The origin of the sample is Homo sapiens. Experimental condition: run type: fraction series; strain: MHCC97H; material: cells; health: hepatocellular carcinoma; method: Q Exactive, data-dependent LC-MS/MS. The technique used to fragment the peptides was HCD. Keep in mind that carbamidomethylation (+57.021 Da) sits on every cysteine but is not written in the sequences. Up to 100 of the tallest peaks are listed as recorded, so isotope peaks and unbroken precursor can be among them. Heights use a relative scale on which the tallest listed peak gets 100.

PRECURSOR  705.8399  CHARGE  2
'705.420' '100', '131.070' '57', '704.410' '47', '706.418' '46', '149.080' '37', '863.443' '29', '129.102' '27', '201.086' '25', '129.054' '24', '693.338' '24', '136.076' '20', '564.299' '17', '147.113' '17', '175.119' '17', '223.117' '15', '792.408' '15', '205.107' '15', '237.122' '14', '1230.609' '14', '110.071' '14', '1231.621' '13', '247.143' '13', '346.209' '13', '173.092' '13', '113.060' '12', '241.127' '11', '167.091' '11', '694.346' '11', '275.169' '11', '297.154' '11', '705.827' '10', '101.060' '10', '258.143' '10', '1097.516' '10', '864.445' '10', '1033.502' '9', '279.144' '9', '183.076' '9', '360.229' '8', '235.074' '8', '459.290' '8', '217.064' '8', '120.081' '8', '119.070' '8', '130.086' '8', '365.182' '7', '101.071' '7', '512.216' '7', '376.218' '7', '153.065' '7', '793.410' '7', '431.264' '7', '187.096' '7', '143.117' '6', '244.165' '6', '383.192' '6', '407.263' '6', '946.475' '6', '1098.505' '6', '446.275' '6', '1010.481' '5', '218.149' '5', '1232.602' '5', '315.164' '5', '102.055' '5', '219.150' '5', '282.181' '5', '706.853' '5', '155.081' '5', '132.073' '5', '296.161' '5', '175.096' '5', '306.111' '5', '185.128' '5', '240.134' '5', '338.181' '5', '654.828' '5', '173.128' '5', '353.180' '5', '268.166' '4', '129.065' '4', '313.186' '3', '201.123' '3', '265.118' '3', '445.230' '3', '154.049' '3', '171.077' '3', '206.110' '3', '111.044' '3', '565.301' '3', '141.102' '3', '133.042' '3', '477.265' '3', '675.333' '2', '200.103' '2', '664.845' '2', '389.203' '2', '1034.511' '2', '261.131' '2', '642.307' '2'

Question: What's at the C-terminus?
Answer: K, that is, lysine.

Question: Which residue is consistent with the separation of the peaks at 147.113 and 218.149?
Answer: gap=71.036; residue=alanine (A); residue mass=71.037

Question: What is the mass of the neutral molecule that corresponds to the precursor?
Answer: (m/z − 1.00728) × 2 = 1409.665 Da.

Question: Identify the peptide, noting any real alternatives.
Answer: EALSM[Oxidation]AVESTGTAK, 98%

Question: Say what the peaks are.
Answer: 863.44 y9 | 129.10 y1-H2O | 201.09 b2 | 693.34 y7 | 564.30 y6 | 147.11 y1 | 792.41 y8 | 173.09 a2 | 694.35 y7 M+1 | 1097.52 y11 | 864.45 y9 M+1 | 183.08 b2-H2O | 130.09 y1-NH3 | 376.22 y4 | 793.41 y8 M+1 | 383.19 b4-H2O | 946.48 y10-CH4SO | 1010.48 y10 | 218.15 y2 | 102.06 a1 | 296.16 b3-H2O | 306.11 int SM[Oxidation]A | 201.12 y2-NH3 | 565.30 y6 M+1 | 477.27 y5 | 675.33 y7-H2O

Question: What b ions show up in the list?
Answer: b2.

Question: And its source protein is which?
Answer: Major vault protein (MVP, Q14764), residues 710 to 723.

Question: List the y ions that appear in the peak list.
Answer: y1, y2, y4, y5, y6, y7, y8, y9, y10 and y11.